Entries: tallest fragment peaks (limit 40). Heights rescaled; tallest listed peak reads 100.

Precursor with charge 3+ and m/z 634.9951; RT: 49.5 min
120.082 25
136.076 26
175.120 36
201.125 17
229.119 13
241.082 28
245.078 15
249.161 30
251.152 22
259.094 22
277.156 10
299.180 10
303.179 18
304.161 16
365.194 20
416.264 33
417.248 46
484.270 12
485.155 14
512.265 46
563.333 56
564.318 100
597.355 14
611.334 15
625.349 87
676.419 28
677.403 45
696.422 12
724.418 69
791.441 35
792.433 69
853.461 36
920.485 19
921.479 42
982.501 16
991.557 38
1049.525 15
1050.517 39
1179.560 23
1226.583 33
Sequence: LHNFLVEEEDLFLQ[Deamidated]R
Est. probability: 99%
PTMs: deamidation on Q14
Mass error: +5.8 ppm
Source protein: E3 ubiquitin-protein ligase TRIM4 (TRIM4, Q9C037)
Fragment annotation:
120.082	imm(F)
175.120	y1
201.125	VE-CO internal
229.119	VE internal
241.082	EE-H2O internal
245.078	ED internal
251.152	b2
259.094	EE internal
304.161	y2
365.194	b3
417.248	y3
484.270	a4
512.265	b4
564.318	y4
597.355	a5
625.349	b5
677.403	y5
696.422	a6
724.418	b6
792.433	y6
853.461	b7
921.479	y7
982.501	b8
1050.517	y8
1179.560	y9
1226.583	b10

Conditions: Derived from Homo sapiens. The proteins were cleaved with trypsin. Spectra were acquired by HCD fragmentation.